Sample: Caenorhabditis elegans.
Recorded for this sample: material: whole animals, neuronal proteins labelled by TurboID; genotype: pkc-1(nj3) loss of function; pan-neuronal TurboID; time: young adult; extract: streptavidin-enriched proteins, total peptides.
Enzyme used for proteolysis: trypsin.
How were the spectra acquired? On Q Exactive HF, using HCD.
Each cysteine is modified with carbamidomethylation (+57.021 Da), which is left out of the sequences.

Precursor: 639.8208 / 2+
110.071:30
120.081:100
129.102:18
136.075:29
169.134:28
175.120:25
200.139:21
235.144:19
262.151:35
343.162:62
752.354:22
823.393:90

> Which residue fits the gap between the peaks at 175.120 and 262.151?
Between the peaks lies a gap of 87.031, matching serine (S), for which the residue mass is 87.032.

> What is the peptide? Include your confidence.
1. IDNIALFDDSR | firm

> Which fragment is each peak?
[(175.12, "y1"), (262.15, "y2"), (752.35, "y6"), (823.39, "y7"), (343.16, "b3"), (120.08, "immonium F")]

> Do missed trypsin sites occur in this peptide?
The peptide contains none.